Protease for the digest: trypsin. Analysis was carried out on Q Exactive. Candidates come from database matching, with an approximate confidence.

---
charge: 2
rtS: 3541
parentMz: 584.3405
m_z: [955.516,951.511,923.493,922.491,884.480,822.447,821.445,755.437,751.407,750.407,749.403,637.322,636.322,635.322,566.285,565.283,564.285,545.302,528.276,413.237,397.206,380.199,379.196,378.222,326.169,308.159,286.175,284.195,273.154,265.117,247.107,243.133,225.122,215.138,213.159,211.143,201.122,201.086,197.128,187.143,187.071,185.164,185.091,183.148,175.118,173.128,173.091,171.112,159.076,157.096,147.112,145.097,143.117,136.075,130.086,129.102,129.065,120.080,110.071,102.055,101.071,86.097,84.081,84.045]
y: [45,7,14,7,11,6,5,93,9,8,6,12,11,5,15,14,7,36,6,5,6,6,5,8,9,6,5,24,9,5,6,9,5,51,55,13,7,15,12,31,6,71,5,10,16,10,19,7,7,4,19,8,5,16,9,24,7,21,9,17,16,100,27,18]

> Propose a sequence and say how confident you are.
LVAEPLPSSVR
Estimated confidence: 99%
Alternatives: none

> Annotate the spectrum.
84.045 -> imm. E-H2O; 86.097 -> imm. L/I; 102.055 -> imm. E; 143.117 -> internal-VA-CO; 157.096 -> internal-PS-CO; 171.112 -> internal-VA; 173.091 -> internal-AE-CO; 175.118 -> y1; 183.148 -> internal-PL-CO; 185.091 -> internal-PS; 185.164 -> a2; 201.086 -> internal-AE; 211.143 -> internal-PL; 213.159 -> b2; 273.154 -> y5^2; 284.195 -> b3; 378.222 -> y7^2; 397.206 -> internal-VAEP; 413.237 -> b4; 528.276 -> y5-NH3; 545.302 -> y5; 755.437 -> y7; 884.480 -> y8; 955.516 -> y9

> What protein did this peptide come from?
LIM domain and actin binding 1a (lima1a, A0A671V811), residues 57 to 67.

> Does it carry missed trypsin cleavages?
Missed cleavages: none.

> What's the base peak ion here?
m/z 86.097 = imm. L/I; the immonium ion of leucine or isoleucine.